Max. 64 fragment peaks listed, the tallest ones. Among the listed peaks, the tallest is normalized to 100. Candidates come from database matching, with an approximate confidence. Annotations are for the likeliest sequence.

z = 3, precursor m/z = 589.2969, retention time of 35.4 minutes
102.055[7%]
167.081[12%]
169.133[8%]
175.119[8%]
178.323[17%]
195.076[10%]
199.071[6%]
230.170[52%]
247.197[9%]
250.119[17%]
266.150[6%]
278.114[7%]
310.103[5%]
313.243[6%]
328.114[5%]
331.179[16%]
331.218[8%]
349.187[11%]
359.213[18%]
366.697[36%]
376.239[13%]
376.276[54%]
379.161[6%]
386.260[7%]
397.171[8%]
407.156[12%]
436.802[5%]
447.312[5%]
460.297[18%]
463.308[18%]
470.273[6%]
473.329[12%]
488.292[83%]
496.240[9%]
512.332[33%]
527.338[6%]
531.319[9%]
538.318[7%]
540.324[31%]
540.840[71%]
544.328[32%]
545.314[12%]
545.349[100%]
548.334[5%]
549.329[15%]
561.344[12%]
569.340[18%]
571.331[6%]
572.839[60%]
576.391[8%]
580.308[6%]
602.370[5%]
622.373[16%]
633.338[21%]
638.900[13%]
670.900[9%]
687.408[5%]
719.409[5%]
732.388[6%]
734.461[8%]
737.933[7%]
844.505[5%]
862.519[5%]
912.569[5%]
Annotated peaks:
y1+: 175.119
y5+: 633.338
y7++: 544.328
y8++: 572.839
y9++: 622.373
y10++: 670.900
y5-CH4SO+: 569.340
y7-CH4SO++: 512.332
y8-CH4SO++: 540.840
y10-CH4SO++: 638.900
b3-H3PO4+: 328.114
a1+: 102.055
intact tag: 230.170
Ranking:
* [Acetyl]-SES[Phospho]PVGPK[TMT6plex]PTM[Oxidation]LR: more likely than not, 80%
* [Acetyl]-S[Phospho]ESPVGPK[TMT6plex]PTM[Oxidation]LR: less likely, 10%
Too few site-determining ions to place the modification firmly.
Neutral mass: 1764.869 Da

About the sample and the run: Biological source: Mus musculus. Digest: trypsin. The mass spectrometer was Orbitrap Fusion Lumos.